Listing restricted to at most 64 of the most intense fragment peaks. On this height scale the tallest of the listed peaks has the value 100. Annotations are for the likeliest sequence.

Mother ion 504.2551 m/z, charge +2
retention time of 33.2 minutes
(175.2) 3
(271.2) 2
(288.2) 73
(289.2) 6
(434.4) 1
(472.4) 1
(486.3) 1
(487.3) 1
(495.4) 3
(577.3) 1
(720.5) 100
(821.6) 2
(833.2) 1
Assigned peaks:
mz,ion
175.2,y1
288.2,y2
289.2,b2
720.5,b6
495.4,prec-H2O^2
Interpretation: [Acetyl]-M[Oxidation]VVMNSLR
Reliability: fair, 75%
Could also be: [Acetyl]-MVVM[Oxidation]NSLR - speculative, 15%
From protein: Carbonic anhydrase 5B, mitochondrial (CA5B, Q9Y2D0) | Residues: 1-8 | Taxon: Homo sapiens

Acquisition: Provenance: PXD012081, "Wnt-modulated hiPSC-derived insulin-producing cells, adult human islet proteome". The sample derives from Homo sapiens. Sample details: run type: fraction series; material: hiPSC-derived pancreatic endocrine cells and adult pancreatic islets (mixed in TMT pool); extract: basic pH reversed-phase peptide fraction. Protease: trypsin. Note that the data were acquired on Orbitrap Fusion with CID fragmentation. Fragments were measured at unit resolution, so match them within 0.5 m/z.